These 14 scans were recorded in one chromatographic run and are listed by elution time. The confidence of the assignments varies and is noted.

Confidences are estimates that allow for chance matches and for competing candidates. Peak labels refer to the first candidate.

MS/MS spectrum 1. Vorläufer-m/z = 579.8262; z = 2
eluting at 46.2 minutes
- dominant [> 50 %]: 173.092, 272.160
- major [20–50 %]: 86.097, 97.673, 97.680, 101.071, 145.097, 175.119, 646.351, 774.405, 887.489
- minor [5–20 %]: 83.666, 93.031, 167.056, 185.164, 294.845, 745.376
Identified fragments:
  175.119 y1 +R
  646.351 y5
  774.405 y6 +Q
  887.489 y7 +I
  173.092 b2 +TA
  272.160 b3 +V
  145.097 a2
  86.097 imm L/I
  101.071 imm Q
Call: TAVIQN[Deamidated]DLKR [90%]
PTMs: deamidation on N6
Monoisotopic mass: 1157.6404 Da
Explained intensity: 71%
Protein: Uncharacterized protein (LtaPh_2211700, A0A640KGL0)
Organism: Leishmania tarentolae

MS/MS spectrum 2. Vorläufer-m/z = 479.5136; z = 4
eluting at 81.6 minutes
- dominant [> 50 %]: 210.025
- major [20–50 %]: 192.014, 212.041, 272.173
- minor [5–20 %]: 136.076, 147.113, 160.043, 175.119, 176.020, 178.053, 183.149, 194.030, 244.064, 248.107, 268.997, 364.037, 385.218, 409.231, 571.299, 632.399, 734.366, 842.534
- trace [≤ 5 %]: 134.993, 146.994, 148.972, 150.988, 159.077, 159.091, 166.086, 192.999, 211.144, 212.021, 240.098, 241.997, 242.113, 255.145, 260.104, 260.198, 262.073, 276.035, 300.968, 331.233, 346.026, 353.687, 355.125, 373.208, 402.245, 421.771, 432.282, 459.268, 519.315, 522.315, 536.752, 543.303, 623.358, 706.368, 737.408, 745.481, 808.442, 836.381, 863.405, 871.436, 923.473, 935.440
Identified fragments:
  147.113 y1 +K
  260.198 y2 +L
  331.233 y3 +A
  432.282 y4 +T
  519.315 y5 +S
  632.399 y6 +L
  745.481 y7 +L
  842.534 y8 +P
  421.771 y8(2+)
  935.440 b7
  536.752 b8(2+) +H
Call: VM[Oxidation]RFEQQHPLLSTALK at M+1 [90%]
PTMs: oxidation on M2
Monoisotopic mass: 1913.0193 Da
Explained intensity: 10%
Protein: Uncharacterized protein (LtaPh_2005600, A0A640KEI6)
Organism: Leishmania tarentolae

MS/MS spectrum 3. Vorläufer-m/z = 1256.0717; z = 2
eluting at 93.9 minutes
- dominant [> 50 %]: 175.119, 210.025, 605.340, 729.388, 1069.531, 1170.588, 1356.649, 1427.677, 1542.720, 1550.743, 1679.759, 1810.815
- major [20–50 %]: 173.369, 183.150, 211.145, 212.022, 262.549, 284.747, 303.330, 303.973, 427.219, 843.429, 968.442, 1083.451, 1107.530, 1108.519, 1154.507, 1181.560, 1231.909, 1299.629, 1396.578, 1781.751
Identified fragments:
  175.119 y1 +R
  729.388 y6
  843.429 y7 +N
  1069.531 y9 +PE
  1170.588 y10 +T
  1299.629 y11 +E
  1356.649 y12 +G
  1427.677 y13 +A
  1542.720 y14 +D
  1679.759 y15 +H
  1810.815 y16 +M
  968.442 b9
  1083.451 b10 +D
  1154.507 b11 +A
  1781.751 b17
  183.150 int PI-CO
  211.145 int PI
  427.219 int PISE
Call: AAMPISEMHDAGETPENPTQLDR at M+1 [99%]
PTMs: none
Monoisotopic mass: 2509.1213 Da
Explained intensity: 65%
Protein: Uncharacterized protein (LtaPh_1912651, A0A640KEC3)
Organism: Leishmania tarentolae

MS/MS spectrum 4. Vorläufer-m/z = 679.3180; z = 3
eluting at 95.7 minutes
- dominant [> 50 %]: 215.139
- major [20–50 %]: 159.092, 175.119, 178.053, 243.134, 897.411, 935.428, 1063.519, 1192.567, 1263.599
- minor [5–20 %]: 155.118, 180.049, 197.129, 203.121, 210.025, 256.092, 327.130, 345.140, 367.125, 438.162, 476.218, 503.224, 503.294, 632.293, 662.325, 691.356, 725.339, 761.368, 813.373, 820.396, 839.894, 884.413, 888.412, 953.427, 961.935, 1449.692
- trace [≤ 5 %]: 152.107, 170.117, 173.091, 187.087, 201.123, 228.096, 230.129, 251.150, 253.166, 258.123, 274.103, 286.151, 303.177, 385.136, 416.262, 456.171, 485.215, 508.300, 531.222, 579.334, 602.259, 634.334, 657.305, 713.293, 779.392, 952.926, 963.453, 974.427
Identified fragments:
  175.119 y1 +R
  303.177 y2 +Q
  416.262 y3 +L
  503.294 y4 +S
  634.334 y5 +M
  691.356 y6 +G
  820.396 y7 +E
  935.428 y8 +D
  1063.519 y9 +K
  1192.567 y10 +E
  1263.599 y11 +A
  1449.692 y12 +W
  725.339 y12(2+)
  839.894 y15(2+) +GTA
  897.411 y16(2+) +N[Deamidated]
  961.935 y17(2+) +E
  243.134 b2 +LE
  286.151 y2-NH3
  888.412 y16-H2O(2+)
  952.926 y17-H2O(2+)
  953.427 y17-NH3(2+)
  215.139 a2
  173.091 int TA
  201.123 int SL
  230.129 int AW-CO
  256.092 int N[Deamidated]GT-H2O
  258.123 int AW
  274.103 int N[Deamidated]GT
  345.140 int N[Deamidated]GTA
  159.092 imm W
Call: LEN[Deamidated]GTAWAEKDEGMSLQR [90%]
PTMs: deamidation on N3
Monoisotopic mass: 2034.9317 Da
Explained intensity: 69%
Protein: Uncharacterized protein (LtaPh_1912651, A0A640KEC3)
Organism: Leishmania tarentolae

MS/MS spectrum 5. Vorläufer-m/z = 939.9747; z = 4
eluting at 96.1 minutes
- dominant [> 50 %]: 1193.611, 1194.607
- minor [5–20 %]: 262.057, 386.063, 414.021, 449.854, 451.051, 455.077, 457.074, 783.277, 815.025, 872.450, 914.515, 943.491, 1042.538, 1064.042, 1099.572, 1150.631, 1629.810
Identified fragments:
  872.450 y18(2+)
  1064.042 y23(2+)
  943.491 b9
  1042.538 b10 +V
  1099.572 b11 +G
  1629.810 b17
  1194.607 b39(3+)
Call: RSSVIGLDDVGTDGSVAPGASASAAPSSSVRPPSTGTVSR at M+1 [60%]

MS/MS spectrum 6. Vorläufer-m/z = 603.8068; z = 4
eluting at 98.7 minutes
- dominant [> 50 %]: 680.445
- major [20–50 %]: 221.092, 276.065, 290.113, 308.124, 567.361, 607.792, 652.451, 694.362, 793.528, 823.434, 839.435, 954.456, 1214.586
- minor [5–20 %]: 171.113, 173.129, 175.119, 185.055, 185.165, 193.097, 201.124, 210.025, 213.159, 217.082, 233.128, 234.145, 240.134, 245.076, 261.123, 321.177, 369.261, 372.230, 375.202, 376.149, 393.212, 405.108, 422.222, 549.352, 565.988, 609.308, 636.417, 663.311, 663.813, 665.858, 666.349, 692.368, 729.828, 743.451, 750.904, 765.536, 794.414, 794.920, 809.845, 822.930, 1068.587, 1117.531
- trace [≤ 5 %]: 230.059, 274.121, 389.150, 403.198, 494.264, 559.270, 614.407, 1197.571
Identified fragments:
  234.145 y2 +SK
  321.177 y3 +S
  422.222 y4 +T
  692.368 y6 +NR
  839.435 y7 +F
  954.456 y8 +D
  1117.531 y9 +Y
  559.270 y9(2+)
  1214.586 y10 +P
  607.792 y10(2+)
  729.828 y12(2+) +DE
  809.845 y13(2+) +C[Carbamidomethyl]
  213.159 b2 +LV
  369.261 b3 +R
  567.361 b5 +PT
  680.445 b6 +L
  793.528 b7 +L
  1068.587 b9 +C[Carbamidomethyl]D
  663.311 y11-H2O(2+)
  549.352 b5-H2O
  185.165 a2
  652.451 a6
  765.536 a7
  217.082 int DE-CO
  233.128 int PY-CO
  245.076 int DE
  261.123 int PY
  274.121 int LC[Carbamidomethyl]
  276.065 int C[Carbamidomethyl]D
  376.149 int PYD
  389.150 int LC[Carbamidomethyl]D
  405.108 int C[Carbamidomethyl]DE
  663.813 y11-H2O(2+)+i
Call: LVRPTLLC[Carbamidomethyl]DEPYDFNRTSSK at M+1 [99%]
PTMs: carbamidomethylation on C8
Monoisotopic mass: 2410.1951 Da
Explained intensity: 58%
Protein: Large ribosomal subunit protein uL4m (LtaPh_1112600, A0A640KBE3)
Organism: Leishmania tarentolae

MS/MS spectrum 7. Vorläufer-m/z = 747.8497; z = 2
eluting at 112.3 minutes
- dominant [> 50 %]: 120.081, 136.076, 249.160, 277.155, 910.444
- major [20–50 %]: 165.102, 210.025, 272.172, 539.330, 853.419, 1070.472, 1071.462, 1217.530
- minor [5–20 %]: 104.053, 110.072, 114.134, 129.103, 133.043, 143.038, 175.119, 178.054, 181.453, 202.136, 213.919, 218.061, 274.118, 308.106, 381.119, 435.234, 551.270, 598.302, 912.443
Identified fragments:
  175.119 y1 +R
  272.172 y2 +P
  435.234 y3 +Y
  598.302 y4 +Y
  853.419 y7 +PGT
  910.444 y8 +G
  1070.472 y9 +C[Carbamidomethyl]
  1217.530 y10 +F
  277.155 b2 +YL
  249.160 a2
  218.061 int C[Carbamidomethyl]G
  308.106 int FC[Carbamidomethyl]
  120.081 imm F
  133.043 imm C(cam)
  136.076 imm Y
Call: YLFC[Carbamidomethyl]GPGTYYPR at M+1 [99%]
PTMs: carbamidomethylation on C4
Monoisotopic mass: 1492.6809 Da
Explained intensity: 71%
Protein: Major vault protein (LtaPh_3618500, A0A640KVT9)
Organism: Leishmania tarentolae

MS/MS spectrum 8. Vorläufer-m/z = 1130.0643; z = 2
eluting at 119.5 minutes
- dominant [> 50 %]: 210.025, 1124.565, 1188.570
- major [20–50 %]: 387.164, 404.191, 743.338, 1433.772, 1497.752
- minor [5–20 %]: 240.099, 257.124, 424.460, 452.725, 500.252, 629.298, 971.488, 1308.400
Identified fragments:
  1188.570 y11
  1497.752 y14 +PLV
  257.124 b2 +QQ
  404.191 b3 +F
  971.488 b8
  1124.565 y11-CH4SO
  1433.772 y14-CH4SO
  240.099 b2-NH3
  387.164 b3-NH3
  500.252 b4-NH3
  629.298 b5-NH3
  743.338 b6-H2O
Call: QQFLEDPLVPGTQPVSEAM[Oxidation]R at M+1 [90%]
PTMs: oxidation on M19
Monoisotopic mass: 2257.1049 Da
Explained intensity: 74%
Protein: DUF4460 domain-containing protein (LtaPh_2619800, A0A640KJ79)
Organism: Leishmania tarentolae

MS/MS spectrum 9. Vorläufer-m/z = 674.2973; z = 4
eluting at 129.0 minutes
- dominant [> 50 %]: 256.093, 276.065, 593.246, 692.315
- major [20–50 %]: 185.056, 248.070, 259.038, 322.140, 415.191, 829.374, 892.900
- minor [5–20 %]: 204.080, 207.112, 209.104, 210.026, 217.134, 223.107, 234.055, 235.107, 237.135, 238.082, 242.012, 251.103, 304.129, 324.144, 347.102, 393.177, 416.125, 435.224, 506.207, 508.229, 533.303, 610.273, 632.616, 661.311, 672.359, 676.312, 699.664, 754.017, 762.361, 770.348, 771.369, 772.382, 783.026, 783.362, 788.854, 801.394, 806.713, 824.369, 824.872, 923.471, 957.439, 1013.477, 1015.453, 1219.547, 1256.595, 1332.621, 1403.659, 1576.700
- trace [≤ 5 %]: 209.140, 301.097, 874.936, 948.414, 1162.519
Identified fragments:
  593.246 y5
  692.315 y6 +V
  829.374 y7 +H
  415.191 y7(2+)
  1015.453 y8 +W
  508.229 y8(2+)
  1162.519 y9 +F
  1219.547 y10 +G
  610.273 y10(2+)
  1332.621 y11 +L
  1576.700 y13 +DE
  788.854 y13(2+)
  824.369 y14(2+) +A
  892.900 y15(2+) +H
  1013.477 y17(2+) +LQ
  699.664 y18(3+) +A
  754.017 y19(3+) +Y
  783.026 y20(3+) +S
  806.713 y21(3+) +A
  276.065 b2 +DC[Carbamidomethyl]
  347.102 b3 +A
  948.414 y16-NH3(2+)
  416.125 b4-H2O
  248.070 a2
  207.112 int YA-CO
  209.104 int HA
  209.140 int HV-CO
  223.107 int SY-CO
  235.107 int YA
  237.135 int HV
  251.103 int SY
  304.129 int ASY-H2O
  322.140 int ASY
  324.144 int WH
  393.177 int ASYA
  435.224 int SYAL
  783.362 y20(3+)+i
  824.872 y14(2+)+i
Call: DC[Carbamidomethyl]ASYALQHADELGFWHVSGNC[Carbamidomethyl]R at M+1 [99%]
PTMs: carbamidomethylation on C2 and carbamidomethylation on C22
Monoisotopic mass: 2692.1547 Da
Explained intensity: 70%
Protein: Uncharacterized protein (LtaPh_1513400, A0A640KIL4)
Organism: Leishmania tarentolae

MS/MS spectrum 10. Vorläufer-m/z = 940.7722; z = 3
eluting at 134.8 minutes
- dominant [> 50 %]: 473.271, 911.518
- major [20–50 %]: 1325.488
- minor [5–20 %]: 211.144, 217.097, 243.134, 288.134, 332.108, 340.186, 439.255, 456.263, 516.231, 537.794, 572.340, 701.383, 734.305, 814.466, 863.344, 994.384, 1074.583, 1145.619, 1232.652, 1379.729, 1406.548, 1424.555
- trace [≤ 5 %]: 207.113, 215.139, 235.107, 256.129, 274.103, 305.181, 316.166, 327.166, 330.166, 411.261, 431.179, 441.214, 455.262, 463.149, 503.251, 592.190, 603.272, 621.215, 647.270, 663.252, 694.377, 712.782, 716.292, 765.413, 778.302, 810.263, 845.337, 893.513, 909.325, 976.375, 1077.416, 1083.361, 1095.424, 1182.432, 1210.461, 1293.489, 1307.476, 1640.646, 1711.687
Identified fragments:
  305.181 y3 +SAK
  473.271 y5 +PA
  572.340 y6 +V
  701.383 y7 +E
  814.466 y8 +L
  911.518 y9 +P
  456.263 y9(2+)
  1074.583 y10 +Y
  537.794 y10(2+)
  1145.619 y11 +A
  1232.652 y12 +S
  1379.729 y13 +F
  243.134 b2 +LE
  330.166 b3 +S
  516.231 b5 +GE
  734.305 b7 +SM
  863.344 b8 +E
  455.262 y5-H2O
  893.513 y9-H2O
  716.292 b7-H2O
  845.337 b8-H2O
  215.139 a2
  207.113 int FS-CO
  211.144 int PL
  217.097 int FS-H2O
  235.107 int FS
  256.129 int PAS
  274.103 int ESG
  327.166 int PASA
  332.108 int TDD
  340.186 int PLE
  431.179 int TDDV
  439.255 int PLEV
  503.251 int YPLE
Call: LESGESMEM[Oxidation]TDDVFSAYPLEVPASAK at M+1 [90%]
PTMs: oxidation on M9
Monoisotopic mass: 2818.2565 Da
Explained intensity: 77%
Protein: Uncharacterized protein (LtaPh_2719700, A0A640KKQ5)
Organism: Leishmania tarentolae

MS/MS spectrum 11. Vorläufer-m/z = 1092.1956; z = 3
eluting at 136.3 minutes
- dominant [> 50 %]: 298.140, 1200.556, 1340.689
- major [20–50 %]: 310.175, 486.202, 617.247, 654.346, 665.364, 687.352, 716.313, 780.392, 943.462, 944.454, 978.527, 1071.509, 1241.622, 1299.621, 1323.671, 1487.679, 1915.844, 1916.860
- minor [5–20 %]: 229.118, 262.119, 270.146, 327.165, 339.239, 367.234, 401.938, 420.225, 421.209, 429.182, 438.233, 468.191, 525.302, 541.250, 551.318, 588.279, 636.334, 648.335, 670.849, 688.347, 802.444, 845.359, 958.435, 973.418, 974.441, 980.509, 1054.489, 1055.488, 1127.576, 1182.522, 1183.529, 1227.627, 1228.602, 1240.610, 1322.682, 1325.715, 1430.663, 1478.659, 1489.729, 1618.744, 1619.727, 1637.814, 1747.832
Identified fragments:
  310.175 y2 +YK
  438.233 y3 +Q
  551.318 y4 +L
  665.364 y5 +N
  780.392 y6 +D
  943.462 y7 +Y
  1071.509 y8 +Q
  1200.556 y9 +E
  1299.621 y10 +V
  1430.663 y11 +M
  1487.679 y12 +G
  367.234 b4
  525.302 b6 +GT
  654.346 b7 +E
  980.509 b10 +PTQ
  1127.576 b11 +F
  1241.622 b12 +N
  1340.689 b13 +V
  1637.814 b16 +PAE
  420.225 y3-H2O
  421.209 y3-NH3
  648.335 y5-NH3
  1054.489 y8-NH3
  1183.529 y9-NH3
  636.334 b7-H2O
  1322.682 b13-H2O
  1323.671 b13-NH3
  339.239 a4
  229.118 int VE
  262.119 int FN
  298.140 int PAE
  327.165 int PTQ
  588.279 int PTQFN
  1055.488 y8-NH3+i
Call: IGPVGTEPTQFNVPAEM[Oxidation]GMVEQYDNLQYK at M+3 [90%]
PTMs: oxidation on M17
Monoisotopic mass: 3270.5213 Da
Explained intensity: 66%
Protein: Uncharacterized protein (LtaPh_2706400, A0A640KK59)
Organism: Leishmania tarentolae

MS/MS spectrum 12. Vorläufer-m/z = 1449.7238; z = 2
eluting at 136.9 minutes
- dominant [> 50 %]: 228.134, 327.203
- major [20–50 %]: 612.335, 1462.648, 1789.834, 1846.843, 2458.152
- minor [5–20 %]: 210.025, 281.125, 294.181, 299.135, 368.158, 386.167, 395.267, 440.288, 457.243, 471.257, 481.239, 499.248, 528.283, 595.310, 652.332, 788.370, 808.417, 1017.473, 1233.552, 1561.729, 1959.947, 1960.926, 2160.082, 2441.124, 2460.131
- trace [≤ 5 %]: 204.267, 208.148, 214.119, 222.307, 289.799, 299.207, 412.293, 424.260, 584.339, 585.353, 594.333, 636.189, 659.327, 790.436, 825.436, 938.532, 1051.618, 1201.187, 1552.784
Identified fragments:
  294.181 y2 +FK
  457.243 y3 +Y
  528.283 y4 +A
  659.327 y5 +M
  788.370 y6 +E
  1017.473 y8 +TQ
  1233.552 y10 +TD
  1462.648 y12 +TQ
  1561.729 y13 +V
  1789.834 y15 +PM
  1846.843 y16 +G
  1959.947 y17 +L
  2458.152 y22
  228.134 b2 +LN
  327.203 b3 +V
  440.288 b4 +I
  825.436 b8
  938.532 b9 +L
  1051.618 b10 +L
  2441.124 y22-NH3
  808.417 b8-NH3
  299.207 a3
  412.293 a4
  214.119 int NV
  281.125 int PSN-H2O
  299.135 int PSN
  386.167 int PSNS
  499.248 int PSNSL
  612.335 int PSNSLL
Call: LNVIPSNSLLGPMVTQTDTQEMAYFK at M+1 [99%]
PTMs: none
Monoisotopic mass: 2896.4351 Da
Explained intensity: 78%
Protein: Enoyl-CoA hydratase/isomerase domain-containing protein (LtaPh_3633800, A0A640KUU3)
Organism: Leishmania tarentolae

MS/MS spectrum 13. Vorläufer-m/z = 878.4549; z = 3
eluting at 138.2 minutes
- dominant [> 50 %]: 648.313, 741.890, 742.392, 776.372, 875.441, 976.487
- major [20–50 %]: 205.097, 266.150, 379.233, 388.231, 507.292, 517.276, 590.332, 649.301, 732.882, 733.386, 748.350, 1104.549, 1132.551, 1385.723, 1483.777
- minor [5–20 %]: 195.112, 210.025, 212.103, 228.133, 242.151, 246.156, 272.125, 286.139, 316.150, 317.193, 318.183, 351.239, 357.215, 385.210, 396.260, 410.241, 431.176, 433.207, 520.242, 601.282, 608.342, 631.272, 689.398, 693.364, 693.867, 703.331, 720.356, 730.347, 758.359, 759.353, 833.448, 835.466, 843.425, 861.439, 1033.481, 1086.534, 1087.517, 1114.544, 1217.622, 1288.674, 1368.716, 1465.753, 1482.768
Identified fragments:
  246.156 y2 +AR
  317.193 y3 +A
  388.231 y4 +A
  517.276 y5 +E
  648.313 y6 +M
  776.372 y7 +Q
  875.441 y8 +V
  976.487 y9 +T
  1104.549 y10 +Q
  1217.622 y11 +L
  1288.674 y12 +A
  1385.723 y13 +P
  693.364 y13(2+)
  205.097 b2 +GF
  318.183 b3 +L
  433.207 b4 +D
  520.242 b5 +S
  748.350 b7 +EV
  861.439 b8 +L
  1033.481 b10 +GD
  1132.551 b11 +V
  316.150 y6-NH3(2+)
  758.359 y7-H2O
  759.353 y7-NH3
  1086.534 y10-H2O
  1087.517 y10-NH3
  631.272 b6-H2O
  730.347 b7-H2O
  843.425 b8-H2O
  1114.544 b11-H2O
  720.356 a7
  228.133 int VQ
  242.151 int LQ
  272.125 int GDV
  286.139 int LGD
  385.210 int VLGD
  410.241 int PALQ
  431.176 int DSEV
  693.867 y13(2+)+i
Call: GFLDSEVLGDVP[Oxidation]PALQTVQMEAAAR at M+3 [90%]
PTMs: oxidation on P12
Monoisotopic mass: 2629.3058 Da
Explained intensity: 61%
Protein: Large ribosomal subunit protein uL4m (LtaPh_1112600, A0A640KBE3)
Organism: Leishmania tarentolae

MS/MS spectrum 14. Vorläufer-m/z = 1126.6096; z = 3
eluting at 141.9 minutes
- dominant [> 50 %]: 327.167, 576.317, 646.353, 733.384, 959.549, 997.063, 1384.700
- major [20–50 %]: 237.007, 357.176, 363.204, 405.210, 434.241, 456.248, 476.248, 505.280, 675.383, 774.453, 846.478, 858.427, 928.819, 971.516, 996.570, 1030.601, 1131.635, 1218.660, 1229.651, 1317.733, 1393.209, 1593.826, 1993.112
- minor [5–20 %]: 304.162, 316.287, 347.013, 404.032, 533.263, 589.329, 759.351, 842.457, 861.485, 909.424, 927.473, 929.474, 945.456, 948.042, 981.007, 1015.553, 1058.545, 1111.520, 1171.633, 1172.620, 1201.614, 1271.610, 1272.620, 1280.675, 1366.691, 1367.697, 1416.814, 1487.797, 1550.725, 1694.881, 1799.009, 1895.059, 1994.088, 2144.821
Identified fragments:
  304.162 y2 +ER
  405.210 y3 +T
  476.248 y4 +A
  589.329 y5 +L
  646.353 y6 +G
  733.384 y7 +S
  846.478 y8 +L
  959.549 y9 +L
  1030.601 y10 +A
  1131.635 y11 +T
  1218.660 y12 +S
  1317.733 y13 +V
  1416.814 y14 +V
  1895.059 y20
  948.042 y20(2+)
  996.570 y21(2+) +P
  357.176 b4
  456.248 b5 +V
  759.351 b8 +STD
  858.427 b9 +V
  945.456 b10 +S
  1271.610 b14
  1384.700 b15 +L
  842.457 y18-NH3(2+)
  1111.520 b12-H2O
  1366.691 b15-H2O
  327.167 int PSAA
  363.204 int PPPA
  434.241 int PPPAA
  505.280 int PPPAAA
  997.063 y21(2+)+i
  1272.620 b14+i
  1367.697 b15-H2O+i
Call: VDAAVSTDVSPSAALPPPAAAAVVSTALLSGLATER at M+2 [99%]
PTMs: none
Monoisotopic mass: 3374.7933 Da
Explained intensity: 62%
Protein: Uncharacterized protein (LtaPh_0304900, A0A640KCT2)
Organism: Leishmania tarentolae

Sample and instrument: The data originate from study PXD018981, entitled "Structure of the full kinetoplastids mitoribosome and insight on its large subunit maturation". Organisms in this study: Leishmania tarentolae and Trypanosoma cruzi cruzi. Proteins were proteolysed with trypsin. Instrument = Q Exactive; fragmentation = HCD.